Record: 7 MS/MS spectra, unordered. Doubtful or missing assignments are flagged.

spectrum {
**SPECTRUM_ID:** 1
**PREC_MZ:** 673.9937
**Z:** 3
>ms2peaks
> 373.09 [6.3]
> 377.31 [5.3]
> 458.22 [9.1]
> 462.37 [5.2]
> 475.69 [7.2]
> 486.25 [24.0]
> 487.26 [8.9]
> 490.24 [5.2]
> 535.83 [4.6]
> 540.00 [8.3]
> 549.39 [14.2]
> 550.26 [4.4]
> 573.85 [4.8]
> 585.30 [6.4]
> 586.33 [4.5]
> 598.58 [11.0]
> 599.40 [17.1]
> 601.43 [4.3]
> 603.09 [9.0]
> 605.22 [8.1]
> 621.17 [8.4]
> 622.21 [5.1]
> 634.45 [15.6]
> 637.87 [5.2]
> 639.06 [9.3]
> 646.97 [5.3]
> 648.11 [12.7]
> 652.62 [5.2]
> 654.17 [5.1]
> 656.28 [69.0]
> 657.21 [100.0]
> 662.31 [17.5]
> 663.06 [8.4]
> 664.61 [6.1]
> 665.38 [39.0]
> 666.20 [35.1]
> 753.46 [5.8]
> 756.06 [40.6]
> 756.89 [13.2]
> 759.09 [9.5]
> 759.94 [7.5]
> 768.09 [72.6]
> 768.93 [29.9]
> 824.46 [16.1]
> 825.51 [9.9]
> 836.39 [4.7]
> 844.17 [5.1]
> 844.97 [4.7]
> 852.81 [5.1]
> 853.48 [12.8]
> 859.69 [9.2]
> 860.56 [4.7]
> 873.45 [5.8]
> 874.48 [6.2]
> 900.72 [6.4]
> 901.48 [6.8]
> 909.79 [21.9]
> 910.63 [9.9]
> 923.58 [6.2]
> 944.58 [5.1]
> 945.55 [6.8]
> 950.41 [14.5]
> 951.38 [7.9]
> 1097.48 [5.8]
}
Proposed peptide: MALGLPVAAVM[+15.9949]NC[+57.0215]ADNTGAK (prob. 99%)
Peak labels: 373.09 is b4 | 458.22 is a5 | 462.37 is b10++ | 486.25 is b5 | 487.26 is b5 M+1 | 490.24 is y5 | 535.83 is b11++ | 549.39 is y10++ | 598.58 is y11++ | 605.22 is y6 | 634.45 is y12++ | 753.46 is b8 | 768.09 is y15++ | 824.46 is b9 or y16++ | 836.39 is y8 | 852.81 is y17++ | 873.45 is b17++ | 909.79 is y18++ | 923.58 is b10 | 950.41 is y9 | 951.38 is y9 M+1 | 1097.48 is y10

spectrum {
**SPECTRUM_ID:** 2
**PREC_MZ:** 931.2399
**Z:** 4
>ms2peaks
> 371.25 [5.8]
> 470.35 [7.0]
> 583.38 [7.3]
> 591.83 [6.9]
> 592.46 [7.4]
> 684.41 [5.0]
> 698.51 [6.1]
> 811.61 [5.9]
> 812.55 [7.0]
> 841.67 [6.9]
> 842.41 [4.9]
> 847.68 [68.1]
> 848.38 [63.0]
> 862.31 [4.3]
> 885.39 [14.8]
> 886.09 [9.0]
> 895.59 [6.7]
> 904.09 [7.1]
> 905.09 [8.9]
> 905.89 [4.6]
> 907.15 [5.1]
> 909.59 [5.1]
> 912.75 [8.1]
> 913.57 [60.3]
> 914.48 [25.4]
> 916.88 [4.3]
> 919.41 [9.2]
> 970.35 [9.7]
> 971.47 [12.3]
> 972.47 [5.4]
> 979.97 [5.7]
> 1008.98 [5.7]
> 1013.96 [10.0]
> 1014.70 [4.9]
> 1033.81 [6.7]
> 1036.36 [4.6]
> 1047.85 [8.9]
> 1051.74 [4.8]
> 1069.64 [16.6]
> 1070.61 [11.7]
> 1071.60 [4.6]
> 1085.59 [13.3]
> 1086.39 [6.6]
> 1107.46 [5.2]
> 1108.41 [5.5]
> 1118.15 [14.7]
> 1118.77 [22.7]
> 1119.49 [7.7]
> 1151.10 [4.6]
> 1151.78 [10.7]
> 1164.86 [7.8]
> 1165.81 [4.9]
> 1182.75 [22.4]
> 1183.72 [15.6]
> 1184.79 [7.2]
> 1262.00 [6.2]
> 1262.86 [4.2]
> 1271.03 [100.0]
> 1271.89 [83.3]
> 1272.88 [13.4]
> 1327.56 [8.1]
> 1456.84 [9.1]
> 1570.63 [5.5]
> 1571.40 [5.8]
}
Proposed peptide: VIEQTLQEQLPDDFQTAEYLLEHGLLDLVVPR (prob. 90%)
Peak labels: 371.25 is y3 | 583.38 is y5 | 684.41 is b6 | 698.51 is y6 | 811.61 is y7 | 812.55 is b7 | 847.68 is y22+++ | 885.39 is y23+++ | 913.57 is a8 | 919.41 is y16++ | 1013.96 is y26+++ | 1033.81 is y18++ | 1069.64 is b9 | 1070.61 is b9 M+1 | 1107.46 is y19++ | 1118.77 is y10 | 1182.75 is b10 | 1183.72 is b10 M+1 | 1271.03 is y22++ | 1327.56 is y23++ | 1570.63 is b27++

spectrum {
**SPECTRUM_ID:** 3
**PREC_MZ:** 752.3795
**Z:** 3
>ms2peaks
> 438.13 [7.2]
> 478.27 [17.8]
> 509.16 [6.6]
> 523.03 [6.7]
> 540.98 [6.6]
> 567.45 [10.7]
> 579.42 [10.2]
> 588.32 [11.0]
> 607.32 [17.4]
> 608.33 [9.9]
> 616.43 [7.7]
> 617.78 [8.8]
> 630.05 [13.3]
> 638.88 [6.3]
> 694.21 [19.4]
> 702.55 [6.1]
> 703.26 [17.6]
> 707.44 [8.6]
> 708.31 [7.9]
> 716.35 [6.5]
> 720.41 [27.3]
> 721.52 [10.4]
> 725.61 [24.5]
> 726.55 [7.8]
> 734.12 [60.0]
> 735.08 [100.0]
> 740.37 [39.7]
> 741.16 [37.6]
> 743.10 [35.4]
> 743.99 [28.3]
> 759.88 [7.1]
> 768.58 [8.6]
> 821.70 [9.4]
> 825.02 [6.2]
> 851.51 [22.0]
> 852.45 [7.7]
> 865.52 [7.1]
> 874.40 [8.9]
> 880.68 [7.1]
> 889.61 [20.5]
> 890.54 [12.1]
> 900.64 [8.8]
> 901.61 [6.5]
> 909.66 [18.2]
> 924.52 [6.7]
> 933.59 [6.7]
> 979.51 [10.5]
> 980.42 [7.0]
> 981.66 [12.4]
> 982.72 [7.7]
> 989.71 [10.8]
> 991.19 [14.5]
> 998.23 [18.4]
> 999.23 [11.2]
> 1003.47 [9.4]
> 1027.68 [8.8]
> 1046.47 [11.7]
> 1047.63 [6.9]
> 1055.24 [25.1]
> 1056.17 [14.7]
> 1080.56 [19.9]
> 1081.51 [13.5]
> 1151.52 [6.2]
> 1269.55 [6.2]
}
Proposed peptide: C[+57.0215]NYAGKPVITATQMLESMIK (prob. 99%)
Peak labels: 438.13 is b3 | 478.27 is y4 | 509.16 is b4 | 540.98 is y9++ | 567.45 is y10-H2O++ | 579.42 is b11-H2O++ | 588.32 is b11++ | 607.32 is y5 | 630.05 is b12-H2O++ | 638.88 is b12++ | 720.41 is y6 | 721.52 is y6 M+1 | 768.58 is b14++ | 825.02 is b15++ | 851.51 is y7 | 852.45 is y7 M+1 | 874.40 is y16++ | 889.61 is b16++ | 900.64 is y17-H2O++ | 909.66 is y17++ | 979.51 is y8 | 980.42 is y8 M+1 | 989.71 is b18-H2O++ | 991.19 is y18++ | 1003.47 is b9 | 1055.24 is b19++ | 1080.56 is y9 | 1081.51 is y9 M+1 | 1151.52 is y10

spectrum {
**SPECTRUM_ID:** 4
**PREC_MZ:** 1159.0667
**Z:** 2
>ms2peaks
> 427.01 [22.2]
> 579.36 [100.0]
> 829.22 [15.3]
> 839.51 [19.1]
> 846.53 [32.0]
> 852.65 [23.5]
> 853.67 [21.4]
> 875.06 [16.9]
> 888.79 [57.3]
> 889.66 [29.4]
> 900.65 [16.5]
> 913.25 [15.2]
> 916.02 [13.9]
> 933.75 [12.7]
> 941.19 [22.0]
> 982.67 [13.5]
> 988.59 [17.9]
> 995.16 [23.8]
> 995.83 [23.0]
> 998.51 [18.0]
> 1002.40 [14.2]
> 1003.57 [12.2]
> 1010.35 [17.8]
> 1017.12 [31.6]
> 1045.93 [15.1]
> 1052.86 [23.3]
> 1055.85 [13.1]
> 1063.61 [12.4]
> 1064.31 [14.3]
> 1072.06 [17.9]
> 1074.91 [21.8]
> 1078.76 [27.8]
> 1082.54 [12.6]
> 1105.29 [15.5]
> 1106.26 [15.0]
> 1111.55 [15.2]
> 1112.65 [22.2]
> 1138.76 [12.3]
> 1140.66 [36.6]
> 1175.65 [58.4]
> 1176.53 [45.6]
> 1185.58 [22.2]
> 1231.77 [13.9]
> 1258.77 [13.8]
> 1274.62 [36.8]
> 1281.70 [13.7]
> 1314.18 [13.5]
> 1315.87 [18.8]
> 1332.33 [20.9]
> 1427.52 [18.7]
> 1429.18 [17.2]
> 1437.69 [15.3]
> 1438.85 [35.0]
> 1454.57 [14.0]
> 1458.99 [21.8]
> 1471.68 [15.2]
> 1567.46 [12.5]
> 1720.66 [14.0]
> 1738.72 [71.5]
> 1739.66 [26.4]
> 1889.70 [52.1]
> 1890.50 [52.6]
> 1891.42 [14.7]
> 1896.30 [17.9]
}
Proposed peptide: NVDSGSGGGGAGGGGGGGGGVGPLPPLPR (prob. 90%)
Peak labels: 579.36 is y5 | 846.53 is y8 | 995.16 is y26++ | 1002.40 is y10 or a14 | 1052.86 is y27++ | 1454.57 is b21-NH3 | 1458.99 is y18 | 1471.68 is b21 | 1720.66 is b24-H2O | 1738.72 is b24 | 1739.66 is b24 M+1

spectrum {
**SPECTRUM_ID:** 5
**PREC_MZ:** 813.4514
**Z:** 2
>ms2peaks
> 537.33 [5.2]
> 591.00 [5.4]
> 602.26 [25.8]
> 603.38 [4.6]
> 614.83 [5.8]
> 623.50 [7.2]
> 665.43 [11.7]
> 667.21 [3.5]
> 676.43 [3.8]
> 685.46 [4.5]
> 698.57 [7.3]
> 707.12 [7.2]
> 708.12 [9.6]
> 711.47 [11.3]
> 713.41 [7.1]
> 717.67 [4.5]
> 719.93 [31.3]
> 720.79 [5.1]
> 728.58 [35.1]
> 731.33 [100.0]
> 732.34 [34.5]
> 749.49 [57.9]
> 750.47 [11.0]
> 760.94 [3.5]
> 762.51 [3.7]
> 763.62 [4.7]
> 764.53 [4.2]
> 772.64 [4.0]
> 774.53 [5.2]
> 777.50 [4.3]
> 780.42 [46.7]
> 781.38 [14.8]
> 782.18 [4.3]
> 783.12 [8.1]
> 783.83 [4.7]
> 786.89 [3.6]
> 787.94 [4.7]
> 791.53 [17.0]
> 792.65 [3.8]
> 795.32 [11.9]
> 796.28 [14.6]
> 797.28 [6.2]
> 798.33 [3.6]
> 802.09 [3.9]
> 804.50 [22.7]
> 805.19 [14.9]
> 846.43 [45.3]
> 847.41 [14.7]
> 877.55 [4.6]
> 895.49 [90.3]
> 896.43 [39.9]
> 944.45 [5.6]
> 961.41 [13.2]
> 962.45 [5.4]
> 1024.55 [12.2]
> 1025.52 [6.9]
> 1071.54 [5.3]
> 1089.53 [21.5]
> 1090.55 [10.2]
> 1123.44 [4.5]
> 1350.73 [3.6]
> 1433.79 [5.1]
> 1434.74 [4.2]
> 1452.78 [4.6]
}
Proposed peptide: AVPIRKDDEVQVTR (prob. 99%)
Peak labels: 537.33 is b5 | 602.26 is y5 | 603.38 is y5 M+1 | 623.50 is y10++ | 665.43 is b6 | 713.41 is y6-H2O | 728.58 is y12++ | 731.33 is y6 | 732.34 is y6 M+1 | 762.51 is b7-H2O | 780.42 is b7 | 781.38 is b7 M+1 | 804.50 is p-H2O++ | 805.19 is p-NH3++ | 846.43 is y7 | 847.41 is y7 M+1 | 877.55 is b8-H2O | 895.49 is b8 | 896.43 is b8 M+1 | 944.45 is y8-NH3 | 961.41 is y8 | 962.45 is y8 M+1 | 1024.55 is b9 | 1025.52 is b9 M+1 | 1071.54 is y9-H2O | 1089.53 is y9 | 1090.55 is y9 M+1 | 1123.44 is b10 | 1350.73 is b12 | 1433.79 is b13-H2O

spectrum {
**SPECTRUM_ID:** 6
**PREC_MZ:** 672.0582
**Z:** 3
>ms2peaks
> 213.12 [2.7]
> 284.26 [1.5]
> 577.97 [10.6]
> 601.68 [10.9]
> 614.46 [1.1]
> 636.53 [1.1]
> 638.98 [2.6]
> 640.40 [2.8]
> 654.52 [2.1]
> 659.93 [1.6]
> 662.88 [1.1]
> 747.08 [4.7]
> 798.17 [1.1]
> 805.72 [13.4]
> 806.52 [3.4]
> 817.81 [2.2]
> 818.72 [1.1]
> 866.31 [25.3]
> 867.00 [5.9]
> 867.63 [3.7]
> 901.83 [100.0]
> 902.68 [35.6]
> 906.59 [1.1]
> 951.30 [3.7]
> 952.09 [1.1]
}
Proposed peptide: LVAPPLYVLTTQTLDKNK (prob. 60%)
Peak labels: 213.12 is b2 | 284.26 is b3 | 577.97 is y15+++ | 601.68 is y16+++ | 747.08 is b14-H2O++ | 817.81 is y14++ | 866.31 is y15++ | 901.83 is y16++ | 951.30 is y17++

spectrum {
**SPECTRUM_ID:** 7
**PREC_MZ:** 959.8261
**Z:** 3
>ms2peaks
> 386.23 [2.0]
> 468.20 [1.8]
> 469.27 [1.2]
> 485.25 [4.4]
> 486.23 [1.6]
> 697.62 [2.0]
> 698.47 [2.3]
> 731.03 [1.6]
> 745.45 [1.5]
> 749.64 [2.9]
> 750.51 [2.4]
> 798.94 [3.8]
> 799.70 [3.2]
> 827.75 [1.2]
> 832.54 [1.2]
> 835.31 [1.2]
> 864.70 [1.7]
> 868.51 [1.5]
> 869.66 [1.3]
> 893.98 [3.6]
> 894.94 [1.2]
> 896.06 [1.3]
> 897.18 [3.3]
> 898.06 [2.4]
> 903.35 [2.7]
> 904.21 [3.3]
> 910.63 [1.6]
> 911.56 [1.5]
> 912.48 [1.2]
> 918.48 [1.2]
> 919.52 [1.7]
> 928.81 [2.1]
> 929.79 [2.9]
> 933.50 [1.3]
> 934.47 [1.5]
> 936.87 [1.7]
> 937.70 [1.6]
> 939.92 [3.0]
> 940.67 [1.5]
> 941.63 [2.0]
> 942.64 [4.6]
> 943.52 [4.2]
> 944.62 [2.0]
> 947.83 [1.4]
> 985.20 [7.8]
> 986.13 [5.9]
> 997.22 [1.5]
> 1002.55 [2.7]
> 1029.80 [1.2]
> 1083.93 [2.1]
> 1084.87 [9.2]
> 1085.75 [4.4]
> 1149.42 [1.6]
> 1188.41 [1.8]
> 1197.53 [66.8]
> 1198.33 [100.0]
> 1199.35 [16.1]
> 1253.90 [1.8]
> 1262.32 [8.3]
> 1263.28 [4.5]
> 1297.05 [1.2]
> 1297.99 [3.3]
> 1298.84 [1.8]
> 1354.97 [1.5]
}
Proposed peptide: AVNAEPEPAAAAPAEPEPAKPEPPKAAEK (prob. 60%)
Peak labels: 485.25 is b5 | 486.23 is b5 M+1 | 903.35 is y27+++ | 1083.93 is y22++ | 1197.53 is y24++

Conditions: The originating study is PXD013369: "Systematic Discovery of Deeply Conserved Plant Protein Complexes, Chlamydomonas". In terms of species, the sample is from Chlamydomonas reinhardtii. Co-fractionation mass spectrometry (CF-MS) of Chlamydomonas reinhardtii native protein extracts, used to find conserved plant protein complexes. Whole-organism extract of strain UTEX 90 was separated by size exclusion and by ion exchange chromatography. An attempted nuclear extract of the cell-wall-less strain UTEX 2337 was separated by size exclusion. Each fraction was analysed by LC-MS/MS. Proteolysis was carried out with trypsin. The fragment scans are low resolution (about ±0.5 m/z).